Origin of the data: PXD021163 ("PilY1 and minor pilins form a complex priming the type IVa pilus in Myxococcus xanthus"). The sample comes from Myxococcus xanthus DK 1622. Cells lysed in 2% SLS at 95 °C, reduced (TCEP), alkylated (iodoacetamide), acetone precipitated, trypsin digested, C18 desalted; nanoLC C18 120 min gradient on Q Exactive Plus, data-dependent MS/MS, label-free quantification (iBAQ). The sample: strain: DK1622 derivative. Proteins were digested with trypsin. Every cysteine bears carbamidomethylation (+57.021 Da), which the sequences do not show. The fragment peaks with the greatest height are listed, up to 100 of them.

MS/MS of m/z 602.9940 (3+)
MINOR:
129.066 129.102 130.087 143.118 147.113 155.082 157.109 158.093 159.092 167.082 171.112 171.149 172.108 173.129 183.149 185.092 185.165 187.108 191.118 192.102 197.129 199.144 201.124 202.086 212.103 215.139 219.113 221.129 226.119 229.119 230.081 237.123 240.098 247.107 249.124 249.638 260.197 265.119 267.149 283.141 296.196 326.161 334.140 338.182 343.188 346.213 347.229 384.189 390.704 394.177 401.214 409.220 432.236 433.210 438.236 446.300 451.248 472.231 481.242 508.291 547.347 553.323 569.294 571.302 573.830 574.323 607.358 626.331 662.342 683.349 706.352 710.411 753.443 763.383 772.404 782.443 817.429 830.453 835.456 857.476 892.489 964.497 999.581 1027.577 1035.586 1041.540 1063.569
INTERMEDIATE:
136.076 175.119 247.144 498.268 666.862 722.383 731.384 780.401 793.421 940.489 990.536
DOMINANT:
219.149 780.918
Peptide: FVVEWRPIPGQPPER (99%)
PTMs: none
Calculated monoisotopic mass: 1805.9577 Da
Mass error: +1.4 ppm
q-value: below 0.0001
Residues whose order the peaks leave open: W5-R6, P7-I8, P13-E14
Explained peaks: y1 (175.119); y3 (401.214); y4 (498.268); y4++ (249.638); y5 (626.331); y6 (683.349); y7 (780.401); y7++ (390.704); y9 (990.536); y11++ (666.862); y12++ (731.384); y13++ (780.918); y14++ (830.453); b2 (247.144); b3 (346.213); b6 (817.429); b6++ (409.220); b8 (1027.577); y1-H2O (157.109); y1-NH3 (158.093); y3-NH3 (384.189); y4-NH3 (481.242); y12-H2O++ (722.383); y13-NH3++ (772.404); a2 (219.149); a8 (999.581); internal PG (155.082); internal VV-CO (171.149); internal VV (199.144); internal VE-CO (201.124); internal QP (226.119); internal VE (229.119); internal PGQ (283.141); internal WR (343.188); internal EWR (472.231); internal WRPI (553.323); internal VEWR (571.302); imm. W (159.092)
Probably co-isolated: YTFADVVAYR/2 at m/z 602.80, with b2 (265.119); y2 (338.182); y4 (508.291); y5 (607.358); y7 (793.421); y8 (940.489); y9 (1041.540)